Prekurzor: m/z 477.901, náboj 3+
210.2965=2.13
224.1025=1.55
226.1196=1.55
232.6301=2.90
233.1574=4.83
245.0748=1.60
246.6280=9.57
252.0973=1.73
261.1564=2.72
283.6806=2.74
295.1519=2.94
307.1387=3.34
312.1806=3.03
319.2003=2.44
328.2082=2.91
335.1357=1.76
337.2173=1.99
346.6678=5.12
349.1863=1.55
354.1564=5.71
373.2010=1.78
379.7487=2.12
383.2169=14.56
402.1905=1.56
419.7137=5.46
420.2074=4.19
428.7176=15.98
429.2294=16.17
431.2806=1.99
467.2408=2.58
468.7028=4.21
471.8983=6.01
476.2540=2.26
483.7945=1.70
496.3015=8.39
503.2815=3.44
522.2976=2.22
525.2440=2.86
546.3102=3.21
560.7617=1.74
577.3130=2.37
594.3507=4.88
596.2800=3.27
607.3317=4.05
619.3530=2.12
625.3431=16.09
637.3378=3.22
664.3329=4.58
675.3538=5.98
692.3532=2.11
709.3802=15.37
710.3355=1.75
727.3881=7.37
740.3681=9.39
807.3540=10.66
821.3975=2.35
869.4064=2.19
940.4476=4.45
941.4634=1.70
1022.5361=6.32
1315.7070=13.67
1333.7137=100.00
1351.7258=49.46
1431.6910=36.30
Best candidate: R[Label:13C(6)]R[Label:13C(6)]S[Phospho]AEDELAMR[Label:13C(6)] - 99%
Molecular formula: C34[13C]18H93N20O22PS | Intensity explained: 38% | Cleavages seen: 7 of 10 | Species: Homo sapiens | Observed mass: 1430.681 Da | Residues the ladder does not order: R1-S3, M10-R11
Explained peaks:
- b4-H3PO4++, 233.1574
- b3++, 246.6280
- y2-NH3, 295.1519
- y2, 312.1806
- b5++, 346.6678
- y3, 383.2169
- b7-H3PO4++, 419.7137
- b7++, 468.7028
- precursor-H2O+++, 471.8983
- b8-H3PO4++, 476.2540
- y4, 496.3015
- b8++, 525.2440
- b9++, 560.7617
- b5-H3PO4, 594.3507
- y5-H2O, 607.3317
- y5, 625.3431
- b6-H3PO4, 709.3802
- y6, 740.3681
- b6, 807.3540
- y7, 869.4064
- y8, 940.4476
- y8 M+1, 941.4634
- b9-H3PO4, 1022.5361
- precursor, 1431.6910

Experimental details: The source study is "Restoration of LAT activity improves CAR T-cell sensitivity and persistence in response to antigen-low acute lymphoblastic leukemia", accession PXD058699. The biological material was derived from Homo sapiens. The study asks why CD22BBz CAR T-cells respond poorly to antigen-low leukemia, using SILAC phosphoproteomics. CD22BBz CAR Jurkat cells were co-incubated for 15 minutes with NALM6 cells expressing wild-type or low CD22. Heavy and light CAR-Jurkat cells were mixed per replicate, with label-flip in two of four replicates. The proteins underwent trypsin digestion. The measurements were made on Q Exactive HF-X. Fragments with a clear isotope pattern were recalculated as singly charged ions.